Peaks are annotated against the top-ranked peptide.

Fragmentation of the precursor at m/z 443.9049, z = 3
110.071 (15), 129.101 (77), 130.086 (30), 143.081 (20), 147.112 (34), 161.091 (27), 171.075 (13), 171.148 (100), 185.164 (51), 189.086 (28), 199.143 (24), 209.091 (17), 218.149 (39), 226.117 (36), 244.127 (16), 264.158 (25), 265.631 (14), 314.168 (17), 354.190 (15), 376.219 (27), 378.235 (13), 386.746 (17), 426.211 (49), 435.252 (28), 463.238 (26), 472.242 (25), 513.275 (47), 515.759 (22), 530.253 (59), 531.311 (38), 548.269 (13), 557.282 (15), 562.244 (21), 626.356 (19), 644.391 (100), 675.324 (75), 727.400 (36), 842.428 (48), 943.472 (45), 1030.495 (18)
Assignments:
147.112: y1 +K
218.149: y2 +A
376.219: y4 +TG
513.275: y5 +H
626.356: y6 +I
727.400: y7 +T
842.428: y8 +D
943.472: y9 +T
472.242: y9++
515.759: y10++ +S
199.143: b2 +VV
129.101: y1-H2O
130.086: y1-NH3
463.238: y9-H2O++
557.282: y11-H2O++
171.148: a2
161.091: internal TS-CO
171.075: internal TS-H2O
189.086: internal TS
110.071: immonium H
Interpretation: VVTSTDTIHTGAK - 99%
Mods: none
Formula: C56H96N16O21
Theoretical neutral mass: 1328.6936 Da
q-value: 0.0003
Precursor neutral mass: 1328.693 Da
Order not shown by the fragments: T10-G11

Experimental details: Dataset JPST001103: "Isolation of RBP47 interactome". The analysed material came from Arabidopsis thaliana. Conditions of this sample: material: leaf; extract: anti-GFP immunoprecipitate, on-bead tryptic digest. Protein digestion was performed with trypsin. Acquired on LTQ Orbitrap.